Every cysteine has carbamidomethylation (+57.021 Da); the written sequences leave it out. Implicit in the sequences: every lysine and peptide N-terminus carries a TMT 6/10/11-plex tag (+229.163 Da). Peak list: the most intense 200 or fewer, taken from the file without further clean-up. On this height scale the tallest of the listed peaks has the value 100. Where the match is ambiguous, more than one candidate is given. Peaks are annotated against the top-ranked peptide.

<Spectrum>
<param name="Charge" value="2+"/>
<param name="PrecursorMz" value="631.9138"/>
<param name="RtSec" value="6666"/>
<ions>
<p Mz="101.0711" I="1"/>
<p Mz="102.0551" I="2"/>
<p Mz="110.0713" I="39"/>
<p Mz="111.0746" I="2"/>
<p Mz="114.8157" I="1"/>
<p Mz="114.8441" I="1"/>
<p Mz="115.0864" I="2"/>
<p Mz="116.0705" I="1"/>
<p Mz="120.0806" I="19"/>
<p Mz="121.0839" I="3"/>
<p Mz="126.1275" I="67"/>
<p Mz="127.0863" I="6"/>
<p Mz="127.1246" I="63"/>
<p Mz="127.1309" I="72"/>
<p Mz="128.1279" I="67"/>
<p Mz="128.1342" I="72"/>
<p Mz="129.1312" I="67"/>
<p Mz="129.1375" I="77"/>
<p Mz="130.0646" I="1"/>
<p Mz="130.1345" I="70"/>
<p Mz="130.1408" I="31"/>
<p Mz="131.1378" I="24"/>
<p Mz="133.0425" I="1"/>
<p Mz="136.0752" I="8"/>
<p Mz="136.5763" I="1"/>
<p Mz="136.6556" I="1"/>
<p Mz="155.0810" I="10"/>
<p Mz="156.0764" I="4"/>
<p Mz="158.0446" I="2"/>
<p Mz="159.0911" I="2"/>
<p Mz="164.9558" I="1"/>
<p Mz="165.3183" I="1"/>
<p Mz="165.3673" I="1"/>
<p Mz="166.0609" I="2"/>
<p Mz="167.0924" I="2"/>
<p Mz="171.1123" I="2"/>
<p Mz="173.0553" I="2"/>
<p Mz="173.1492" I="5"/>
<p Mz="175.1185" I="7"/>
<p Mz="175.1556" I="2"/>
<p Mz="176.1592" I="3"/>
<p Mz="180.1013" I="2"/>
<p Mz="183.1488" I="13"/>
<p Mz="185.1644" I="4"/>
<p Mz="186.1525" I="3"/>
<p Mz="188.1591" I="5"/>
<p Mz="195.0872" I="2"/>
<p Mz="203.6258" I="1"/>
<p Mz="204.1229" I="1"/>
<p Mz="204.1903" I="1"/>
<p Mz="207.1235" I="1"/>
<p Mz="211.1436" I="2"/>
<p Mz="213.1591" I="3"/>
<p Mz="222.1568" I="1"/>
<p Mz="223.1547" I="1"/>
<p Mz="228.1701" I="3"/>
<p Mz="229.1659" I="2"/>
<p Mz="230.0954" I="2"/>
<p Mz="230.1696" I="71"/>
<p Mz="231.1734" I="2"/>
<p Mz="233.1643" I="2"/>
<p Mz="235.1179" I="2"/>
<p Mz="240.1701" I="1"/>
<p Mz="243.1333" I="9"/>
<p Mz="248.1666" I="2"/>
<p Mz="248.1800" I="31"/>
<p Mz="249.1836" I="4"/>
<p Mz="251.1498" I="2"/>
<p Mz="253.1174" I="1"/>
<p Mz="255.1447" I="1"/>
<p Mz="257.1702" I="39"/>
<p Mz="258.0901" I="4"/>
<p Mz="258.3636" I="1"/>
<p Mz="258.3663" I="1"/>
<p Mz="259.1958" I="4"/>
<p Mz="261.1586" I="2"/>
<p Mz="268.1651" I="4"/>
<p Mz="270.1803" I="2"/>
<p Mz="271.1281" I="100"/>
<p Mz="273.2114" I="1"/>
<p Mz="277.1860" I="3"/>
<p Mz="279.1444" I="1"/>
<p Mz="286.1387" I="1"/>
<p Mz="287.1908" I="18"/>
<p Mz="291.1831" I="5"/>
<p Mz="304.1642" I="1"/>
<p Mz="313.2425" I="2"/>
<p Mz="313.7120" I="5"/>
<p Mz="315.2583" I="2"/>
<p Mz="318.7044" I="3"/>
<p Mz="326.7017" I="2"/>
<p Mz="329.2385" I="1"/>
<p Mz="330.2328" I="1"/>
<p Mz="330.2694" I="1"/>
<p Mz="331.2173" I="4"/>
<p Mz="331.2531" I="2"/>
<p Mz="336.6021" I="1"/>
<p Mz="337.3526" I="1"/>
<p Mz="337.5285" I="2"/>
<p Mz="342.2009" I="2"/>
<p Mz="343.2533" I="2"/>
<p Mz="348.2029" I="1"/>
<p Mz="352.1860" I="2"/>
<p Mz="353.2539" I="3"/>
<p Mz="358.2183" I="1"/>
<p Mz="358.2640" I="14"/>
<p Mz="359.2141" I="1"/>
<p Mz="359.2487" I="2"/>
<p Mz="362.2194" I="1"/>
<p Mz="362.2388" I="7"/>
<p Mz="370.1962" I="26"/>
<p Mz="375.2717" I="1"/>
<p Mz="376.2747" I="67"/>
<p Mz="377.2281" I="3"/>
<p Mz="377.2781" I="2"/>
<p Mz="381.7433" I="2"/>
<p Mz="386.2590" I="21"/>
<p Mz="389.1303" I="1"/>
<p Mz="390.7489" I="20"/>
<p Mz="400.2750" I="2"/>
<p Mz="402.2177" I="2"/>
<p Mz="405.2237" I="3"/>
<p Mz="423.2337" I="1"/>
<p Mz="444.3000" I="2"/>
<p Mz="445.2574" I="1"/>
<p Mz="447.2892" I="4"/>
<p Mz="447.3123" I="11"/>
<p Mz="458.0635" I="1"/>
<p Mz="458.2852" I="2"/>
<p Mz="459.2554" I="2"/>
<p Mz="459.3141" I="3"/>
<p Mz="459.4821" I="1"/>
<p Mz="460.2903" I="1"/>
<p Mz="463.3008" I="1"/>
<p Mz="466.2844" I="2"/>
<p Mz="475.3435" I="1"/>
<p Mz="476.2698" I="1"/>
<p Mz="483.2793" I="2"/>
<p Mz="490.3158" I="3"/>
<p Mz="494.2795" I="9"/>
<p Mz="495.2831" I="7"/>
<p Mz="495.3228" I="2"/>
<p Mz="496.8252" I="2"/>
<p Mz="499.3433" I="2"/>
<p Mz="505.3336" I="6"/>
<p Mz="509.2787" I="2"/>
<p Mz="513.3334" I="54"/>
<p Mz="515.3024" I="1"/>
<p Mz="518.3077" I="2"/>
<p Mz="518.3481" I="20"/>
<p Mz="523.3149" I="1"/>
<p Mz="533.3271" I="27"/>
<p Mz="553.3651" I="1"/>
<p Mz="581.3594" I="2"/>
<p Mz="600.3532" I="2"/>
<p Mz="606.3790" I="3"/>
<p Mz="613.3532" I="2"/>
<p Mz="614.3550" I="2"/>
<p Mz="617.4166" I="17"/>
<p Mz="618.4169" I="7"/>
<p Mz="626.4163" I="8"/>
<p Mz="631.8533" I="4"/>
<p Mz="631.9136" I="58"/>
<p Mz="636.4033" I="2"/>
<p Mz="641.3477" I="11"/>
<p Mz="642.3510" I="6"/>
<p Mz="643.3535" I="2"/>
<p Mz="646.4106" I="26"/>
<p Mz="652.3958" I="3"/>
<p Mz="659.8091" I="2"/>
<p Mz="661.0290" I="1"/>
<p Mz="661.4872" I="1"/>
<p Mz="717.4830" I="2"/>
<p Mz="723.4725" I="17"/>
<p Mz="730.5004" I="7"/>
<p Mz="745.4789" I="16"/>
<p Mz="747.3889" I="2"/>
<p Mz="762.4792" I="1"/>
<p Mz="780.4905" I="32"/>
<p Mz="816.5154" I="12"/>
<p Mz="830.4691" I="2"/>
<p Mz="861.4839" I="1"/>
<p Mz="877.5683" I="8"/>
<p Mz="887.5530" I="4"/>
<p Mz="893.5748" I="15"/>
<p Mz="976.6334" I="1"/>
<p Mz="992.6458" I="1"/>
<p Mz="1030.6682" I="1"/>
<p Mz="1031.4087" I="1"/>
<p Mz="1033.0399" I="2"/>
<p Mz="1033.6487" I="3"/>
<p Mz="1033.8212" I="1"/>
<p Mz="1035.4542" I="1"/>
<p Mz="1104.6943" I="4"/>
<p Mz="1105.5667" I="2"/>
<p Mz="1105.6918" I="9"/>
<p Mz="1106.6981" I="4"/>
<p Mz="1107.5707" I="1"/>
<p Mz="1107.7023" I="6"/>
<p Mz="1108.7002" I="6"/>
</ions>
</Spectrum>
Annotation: 120.08 immonium F, 121.08 immonium F iso1, 126.13 reporter, 127.12 reporter, 127.13 reporter, 128.13 reporter, 128.13 reporter, 129.13 reporter, 129.14 reporter, 130.13 reporter, 130.14 reporter, 131.14 reporter, 230.17 whole tag, 231.17 whole tag iso1, 259.20 a1, 287.19 b1, 358.26 a2, 359.25 y1-NH3, 376.27 y1, 377.28 y1 iso1, 386.26 b2, 447.31 y2, 505.33 a3, 518.35 y3, 533.33 b3, 617.42 y4, 618.42 a4, 631.91 precursor 2+, 646.41 b4, 717.48 a5, 730.50 y5, 745.48 b5, 816.52 b6, 877.57 y6, 887.55 b7, 976.63 y7
Putative peptide: GVFIVAAK
Reliability: confident, 99%
Mods: only the fixed ones; Molecular formula: C55[13C]8H105N11[15N]2O13; Calculated mass: 1261.8164 Da; Precursor error: -2.6 ppm; Share of listed intensity explained: 58%; Cleavages seen: 7 of 7; Protein match: 3-ketoacyl-CoA thiolase, mitochondrial (Acaa2, Q8BWT1); Observed mass: 1261.813 Da; Order not shown by the fragments: none

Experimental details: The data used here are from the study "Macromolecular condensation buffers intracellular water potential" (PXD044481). The material is from Mus musculus. Cleaved with trypsin. How were the spectra acquired? On Q Exactive, using HCD.